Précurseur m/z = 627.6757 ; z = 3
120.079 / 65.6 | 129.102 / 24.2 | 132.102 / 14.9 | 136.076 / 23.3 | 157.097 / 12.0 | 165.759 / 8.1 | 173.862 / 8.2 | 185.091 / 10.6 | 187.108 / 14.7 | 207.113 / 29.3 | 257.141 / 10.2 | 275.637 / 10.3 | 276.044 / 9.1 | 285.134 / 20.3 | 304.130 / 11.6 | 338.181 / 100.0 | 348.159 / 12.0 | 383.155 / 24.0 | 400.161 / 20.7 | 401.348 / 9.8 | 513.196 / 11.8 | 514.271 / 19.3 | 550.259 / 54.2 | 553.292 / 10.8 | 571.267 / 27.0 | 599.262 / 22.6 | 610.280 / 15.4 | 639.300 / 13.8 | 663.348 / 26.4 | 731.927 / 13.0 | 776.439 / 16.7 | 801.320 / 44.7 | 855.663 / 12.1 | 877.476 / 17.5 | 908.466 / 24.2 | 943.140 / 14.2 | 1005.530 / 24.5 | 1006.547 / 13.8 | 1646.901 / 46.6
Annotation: 338.18 y2 +YR; 550.26 y4 +PD; 275.64 y4++; 663.35 y5 +I; 877.48 y7 +TI; 1005.53 y8 +Q; 1646.90 y14; 553.29 b10++; 304.13 b3-H2O; 207.11 a2; 187.11 internal SV; 120.08 F immonium; 136.08 Y immonium
Top hit: FSSVVDLKQTIIPDYR, 90%
Elemental formula: C86H137N21O26 | Monoisotopic mass: 1880.0044 Da | Error: +0.5 ppm | Share of listed intensity explained: 50% | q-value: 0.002

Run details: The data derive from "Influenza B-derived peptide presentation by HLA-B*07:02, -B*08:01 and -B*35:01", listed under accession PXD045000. Sample from Homo sapiens. Recorded for this sample: strain: C1R.B*07:02; material: B-lymphoblastoid cells; genotype: transfected with HLA-B*07:02; treatment: uninfected; extract: HLA class I peptides immunopurified with W6/32 antibody; fraction: pool 4. Digestion: none; peptides measured without protease treatment. Instrument: Q Exactive.